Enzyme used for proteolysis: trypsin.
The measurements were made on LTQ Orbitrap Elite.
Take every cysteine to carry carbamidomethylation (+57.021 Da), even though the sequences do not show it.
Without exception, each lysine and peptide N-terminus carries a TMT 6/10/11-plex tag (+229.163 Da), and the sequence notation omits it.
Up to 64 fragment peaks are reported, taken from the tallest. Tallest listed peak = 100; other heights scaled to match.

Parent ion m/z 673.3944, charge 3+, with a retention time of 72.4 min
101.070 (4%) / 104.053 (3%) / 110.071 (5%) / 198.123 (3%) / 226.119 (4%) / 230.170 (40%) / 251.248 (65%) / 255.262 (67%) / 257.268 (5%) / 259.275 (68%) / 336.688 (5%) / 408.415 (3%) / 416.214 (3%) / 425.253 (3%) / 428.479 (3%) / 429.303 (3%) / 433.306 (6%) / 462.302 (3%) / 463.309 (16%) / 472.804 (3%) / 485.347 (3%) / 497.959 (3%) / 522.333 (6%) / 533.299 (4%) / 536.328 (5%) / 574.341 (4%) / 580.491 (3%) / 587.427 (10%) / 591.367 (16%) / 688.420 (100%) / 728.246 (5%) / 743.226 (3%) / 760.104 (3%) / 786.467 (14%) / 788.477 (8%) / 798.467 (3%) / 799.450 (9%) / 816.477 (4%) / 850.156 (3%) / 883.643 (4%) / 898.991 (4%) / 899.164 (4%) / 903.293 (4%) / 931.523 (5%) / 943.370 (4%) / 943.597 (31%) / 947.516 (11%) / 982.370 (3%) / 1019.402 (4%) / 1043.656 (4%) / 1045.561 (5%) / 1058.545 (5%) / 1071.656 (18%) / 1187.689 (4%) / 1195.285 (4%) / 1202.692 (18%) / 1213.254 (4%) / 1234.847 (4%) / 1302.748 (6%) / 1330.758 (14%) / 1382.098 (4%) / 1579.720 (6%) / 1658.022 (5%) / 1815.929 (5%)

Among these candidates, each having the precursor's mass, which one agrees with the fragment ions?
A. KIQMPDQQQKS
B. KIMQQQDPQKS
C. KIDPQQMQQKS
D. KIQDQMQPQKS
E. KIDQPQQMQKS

Pick D, KIQDQMQPQKS. The number of matched b and y ions is 3 for A, 5 for B, 3 for C, 11 for D and 4 for E.

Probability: 99%
Peak identities: 101.070 (Q immonium), 104.053 (M immonium), 230.170 (cleaved tag), 463.309 (y2), 536.328 (b5++), 574.341 (y3-NH3), 587.427 (b1), 591.367 (y3), 688.420 (y4), 798.467 (y5-H2O), 799.450 (y5-NH3), 816.477 (y5), 943.597 (b4), 947.516 (y6), 1043.656 (a5), 1058.545 (y7-NH3), 1071.656 (b5), 1202.692 (b6), 1330.758 (b7)